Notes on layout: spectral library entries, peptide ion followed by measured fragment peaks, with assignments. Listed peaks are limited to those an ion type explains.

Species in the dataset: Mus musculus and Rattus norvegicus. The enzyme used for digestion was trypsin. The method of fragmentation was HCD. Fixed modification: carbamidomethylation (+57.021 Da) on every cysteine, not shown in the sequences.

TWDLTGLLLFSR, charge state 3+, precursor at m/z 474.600
120.081, 21% [imm F] / 158.092, 8% [y1-NH3] / 159.092, 9% [imm W] / 175.120, 28% [y1] / 199.182, 18% [int LL-CO] /
227.176, 5% [int LL] / 235.109, 5% [int FS] / 245.126, 16% [y2-NH3] / 260.141, 15% [a2] / 262.152, 18% [y2] /
272.162, 4% [int LTG] / 288.136, 7% [b2] / 302.114, 7% [int WD] / 391.212, 5% [y3-H2O] / 392.195, 9% [y3-NH3] /
403.162, 16% [b3] / 409.221, 100% [y3] / 498.237, 4% [b4-H2O] / 516.244, 6% [b4] / 522.306, 100% [y4] /
635.390, 38% [y5] / 656.308, 16% [b6-H2O] / 674.319, 10% [b6] / 769.391, 11% [b7-H2O] / 787.402, 4% [b7] /
906.542, 8% [y8]
Estimated probability: 0.99

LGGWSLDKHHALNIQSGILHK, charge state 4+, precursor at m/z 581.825
101.072, 23% [imm Q] / 110.072, 99% [imm H] / 129.103, 43% [y1-H2O] / 130.087, 18% [y1-NH3] / 147.113, 23% [y1] /
159.092, 69% [imm W] / 171.113, 31% [b2] / 228.135, 23% [b3] / 251.151, 23% [int LH] / 266.163, 26% [y2-H2O] /
284.173, 50% [y2] / 397.256, 25% [y3] / 567.365, 26% [y5] / 601.814, 19% [b11^2] / 654.396, 93% [y6] /
658.347, 23% [b12^2] / 715.371, 100% [b13^2] / 765.429, 32% [y7-NH3] / 771.910, 34% [b14^2]
Estimated probability: 0.99

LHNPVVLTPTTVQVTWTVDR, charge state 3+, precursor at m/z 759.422
101.072, 13% [imm Q] / 110.072, 14% [imm H] / 159.092, 42% [imm W] / 171.113, 10% [int TP-CO] / 173.129, 17% [int TV-CO] /
175.120, 50% [y1] / 181.098, 14% [int TP-H2O] / 197.129, 10% [int PV] / 199.108, 14% [int TP] / 201.124, 12% [int TV] /
228.135, 16% [int VQ] / 251.151, 52% [b2] / 290.146, 10% [y2] / 311.173, 11% [int NPV] / 365.193, 34% [b3] /
389.183, 11% [int TWT] / 410.241, 11% [int NPVV] / 490.264, 25% [y4] / 493.758, 11% [y8-H2O^2] / 527.284, 12% [int PTTVQ] /
561.318, 15% [b5] / 660.386, 33% [b6] / 676.344, 45% [y5] / 773.473, 29% [b7] / 777.392, 100% [y6] /
856.512, 21% [b8-H2O] / 874.516, 50% [b8] / 876.461, 57% [y7] / 987.497, 19% [y8-NH3] / 1004.522, 79% [y8] /
1103.585, 18% [y9] / 1402.732, 14% [y12]
Estimated probability: 0.99

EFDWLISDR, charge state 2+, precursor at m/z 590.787
102.056, 8% [a1] / 120.081, 37% [imm F] / 158.093, 7% [y1-NH3] / 159.092, 88% [imm W] / 173.130, 6% [int IS-CO] /
175.120, 64% [y1] / 201.124, 5% [int IS] / 249.124, 53% [a2] / 259.109, 29% [b2-H2O] / 263.104, 5% [int FD] /
272.178, 7% [int WL-CO] / 273.122, 4% [y2-NH3] / 274.121, 12% [int DW-CO] / 277.119, 5% [b2] / 290.146, 7% [y2] /
300.172, 6% [int WL] / 302.115, 20% [int DW] / 360.152, 10% [y3-NH3] / 374.136, 17% [b3-H2O] / 377.179, 60% [y3] /
392.147, 8% [b3] / 415.200, 8% [int DWL] / 472.250, 4% [y4-H2O] / 473.235, 7% [y4-NH3] / 490.264, 100% [y4] /
560.216, 18% [b4-H2O] / 603.348, 86% [y5] / 789.428, 41% [y6] / 904.455, 48% [y7]
Estimated probability: 0.99

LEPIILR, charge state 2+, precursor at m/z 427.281
102.056, 8% [imm E] / 158.093, 3% [y1-NH3] / 175.120, 21% [y1] / 183.150, 36% [int PI-CO] / 199.181, 3% [int II-CO] /
211.145, 19% [int PI] / 215.140, 49% [a2] / 227.176, 3% [int II] / 243.135, 16% [b2] / 271.177, 4% [y2-NH3] /
288.204, 10% [y2] / 306.217, 44% [y5^2] / 324.230, 9% [int PII] / 384.263, 4% [y3-NH3] / 401.289, 52% [y3] /
437.314, 2% [int PIIL] / 514.373, 32% [y4] / 594.401, 5% [y5-NH3] / 611.426, 100% [y5] / 722.458, 3% [y6-H2O] /
740.468, 2% [y6]
Estimated probability: 0.98